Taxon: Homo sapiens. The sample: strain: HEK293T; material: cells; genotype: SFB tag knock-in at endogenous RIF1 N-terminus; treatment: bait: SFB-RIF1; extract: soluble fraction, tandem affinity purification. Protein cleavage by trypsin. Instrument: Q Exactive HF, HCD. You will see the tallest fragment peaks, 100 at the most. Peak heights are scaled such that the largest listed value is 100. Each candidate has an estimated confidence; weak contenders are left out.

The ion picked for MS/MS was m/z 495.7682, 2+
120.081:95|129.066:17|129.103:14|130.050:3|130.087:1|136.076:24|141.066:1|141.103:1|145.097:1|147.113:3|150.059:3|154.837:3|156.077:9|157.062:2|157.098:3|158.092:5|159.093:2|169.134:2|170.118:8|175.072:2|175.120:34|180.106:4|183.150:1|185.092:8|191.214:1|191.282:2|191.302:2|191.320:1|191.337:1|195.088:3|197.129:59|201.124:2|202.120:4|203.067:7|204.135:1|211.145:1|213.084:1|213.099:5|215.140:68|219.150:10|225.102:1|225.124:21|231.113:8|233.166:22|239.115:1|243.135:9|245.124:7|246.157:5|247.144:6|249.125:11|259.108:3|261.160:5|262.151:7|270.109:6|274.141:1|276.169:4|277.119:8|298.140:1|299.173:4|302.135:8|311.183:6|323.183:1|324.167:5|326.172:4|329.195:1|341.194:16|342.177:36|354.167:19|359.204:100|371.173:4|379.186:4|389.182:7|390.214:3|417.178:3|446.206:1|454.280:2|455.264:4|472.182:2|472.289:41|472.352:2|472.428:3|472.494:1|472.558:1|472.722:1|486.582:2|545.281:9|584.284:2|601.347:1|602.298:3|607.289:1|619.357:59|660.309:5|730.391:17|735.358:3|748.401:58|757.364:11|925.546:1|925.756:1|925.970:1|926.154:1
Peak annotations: {"y1+ +R": 175.120, "y2+ +S": 262.151, "y3+ +P": 359.204, "y4+ +L": 472.289, "y5+ +F": 619.357, "y6+ +E": 748.401, "b2+ +EI": 243.135, "y1-NH3+": 158.092, "y2-NH3+": 245.124, "y3-H2O+": 341.194, "y3-NH3+": 342.177, "y4-H2O+": 454.280, "y4-NH3+": 455.264, "y5-H2O+": 601.347, "y6-H2O+": 730.391, "b2-H2O+": 225.124, "b3-H2O+": 354.167, "a2+": 215.140, "internal PS-CO": 157.098, "internal LP-CO": 183.150, "internal PS": 185.092, "internal LP": 211.145, "internal FL-CO": 233.166, "internal EF-CO": 249.125, "internal EF-H2O": 259.108, "internal FL": 261.160, "internal EF": 277.119, "imm. F": 120.081}
Likeliest peptide: EIEFLPSR
Assignment confidence: 99%
PTMs: none; Molecular formula: C45H71N11O14; Precursor error: +3.7 ppm; Explained intensity: 66%; Backbone bonds with an ion: 6 of 7; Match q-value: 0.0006; Measured neutral mass: 989.522 Da